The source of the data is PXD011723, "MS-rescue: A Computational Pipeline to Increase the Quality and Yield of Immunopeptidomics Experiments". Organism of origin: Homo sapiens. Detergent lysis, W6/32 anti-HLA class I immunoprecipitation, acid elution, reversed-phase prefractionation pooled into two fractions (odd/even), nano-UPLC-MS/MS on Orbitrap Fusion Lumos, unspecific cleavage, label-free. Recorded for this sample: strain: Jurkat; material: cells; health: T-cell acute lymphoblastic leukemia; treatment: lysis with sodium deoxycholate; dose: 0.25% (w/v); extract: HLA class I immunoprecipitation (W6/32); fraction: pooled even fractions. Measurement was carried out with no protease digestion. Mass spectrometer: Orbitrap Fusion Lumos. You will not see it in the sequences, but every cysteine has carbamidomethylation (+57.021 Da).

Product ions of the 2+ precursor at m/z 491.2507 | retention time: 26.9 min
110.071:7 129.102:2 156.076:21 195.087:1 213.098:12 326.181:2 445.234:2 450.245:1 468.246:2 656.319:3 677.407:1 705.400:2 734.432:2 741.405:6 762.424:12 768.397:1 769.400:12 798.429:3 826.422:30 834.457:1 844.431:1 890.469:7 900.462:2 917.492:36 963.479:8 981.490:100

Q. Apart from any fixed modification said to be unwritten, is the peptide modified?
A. Yes, this peptide has oxidation on M1.

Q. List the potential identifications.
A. M(+15.99)PRGPTLGH
Posterior probability: 0.99

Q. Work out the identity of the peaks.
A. 981.490 -> precursor, 826.422 -> b8, 156.076 -> y1, 213.098 -> y2, 762.424 -> b8-CH4SO, 769.400 -> b7, 110.071 -> Imm-H, 741.405 -> a7, 656.319 -> b6, 798.429 -> a8, 705.400 -> b7-CH4SO, 326.181 -> y3, 834.457 -> y8, 195.087 -> y2-H2O

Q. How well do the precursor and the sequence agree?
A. The m/z should be 491.2504 in theory, so the error is +0.7 ppm.

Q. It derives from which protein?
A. ATP-dependent zinc metalloprotease YME1L1 (YME1L1, Q96TA2), residues 622 to 630.